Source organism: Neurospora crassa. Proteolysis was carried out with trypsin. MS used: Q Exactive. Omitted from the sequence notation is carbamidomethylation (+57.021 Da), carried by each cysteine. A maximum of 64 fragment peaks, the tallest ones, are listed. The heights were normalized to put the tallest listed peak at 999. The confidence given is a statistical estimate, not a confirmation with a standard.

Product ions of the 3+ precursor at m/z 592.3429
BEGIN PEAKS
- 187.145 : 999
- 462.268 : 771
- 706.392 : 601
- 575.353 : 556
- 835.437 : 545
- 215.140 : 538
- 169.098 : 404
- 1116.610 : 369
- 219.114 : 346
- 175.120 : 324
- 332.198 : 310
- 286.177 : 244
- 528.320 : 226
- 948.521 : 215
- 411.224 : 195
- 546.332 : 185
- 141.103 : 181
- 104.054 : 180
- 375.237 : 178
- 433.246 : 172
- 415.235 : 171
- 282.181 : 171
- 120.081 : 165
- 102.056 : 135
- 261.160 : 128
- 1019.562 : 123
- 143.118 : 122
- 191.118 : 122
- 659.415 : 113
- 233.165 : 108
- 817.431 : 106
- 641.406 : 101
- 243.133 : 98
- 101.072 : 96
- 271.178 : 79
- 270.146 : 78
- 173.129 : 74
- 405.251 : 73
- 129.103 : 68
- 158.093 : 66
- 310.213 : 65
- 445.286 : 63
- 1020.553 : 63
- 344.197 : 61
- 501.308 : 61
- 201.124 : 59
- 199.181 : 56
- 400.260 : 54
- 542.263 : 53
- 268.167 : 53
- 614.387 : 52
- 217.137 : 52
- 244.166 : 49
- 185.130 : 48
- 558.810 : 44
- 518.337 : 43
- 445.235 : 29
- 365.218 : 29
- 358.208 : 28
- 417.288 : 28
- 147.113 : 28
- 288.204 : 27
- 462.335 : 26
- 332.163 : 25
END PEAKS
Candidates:
1) TLAFLIPAIEMLSSLR - 99%
Molecular formula: C82H139N19O22S
Calculated monoisotopic mass: 1774.0063 Da
Mass error: +0.3 ppm
Backbone bonds with an ion: 14 of 15
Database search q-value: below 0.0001
Measured neutral mass: 1774.007 Da
Fragment ions:
  187.145 a2
  462.268 y4
  706.392 y6
  575.353 y5
  835.437 y7
  215.140 b2
  169.098 internal PA
  1116.610 y10
  219.114 internal AF
  175.120 y1
  332.198 internal LAF
  286.177 b3
  528.320 b5-H2O
  948.521 y8
  411.224 internal PAIE
  546.332 b5
  141.103 internal PA-CO
  104.054 M immonium
  375.237 y3
  433.246 b4
  415.235 b4-H2O
  282.181 internal IPA
  120.081 F immonium
  102.056 E immonium
  261.160 internal FL
  1019.562 y9
  191.118 internal AF-CO
  659.415 b6
  233.165 internal FL-CO
  817.431 y7-H2O
  641.406 b6-H2O
  243.133 internal IE
  271.178 y2-NH3
  173.129 internal LS-CO
  405.251 a4
  158.093 y1-NH3
  445.286 internal LAFL
  201.124 internal LS
  542.263 internal PAIEM
  268.167 b3-H2O
  185.130 internal LA
  558.810 y10++
  518.337 a5
  358.208 y3-NH3
  288.204 y2
  332.163 internal MLS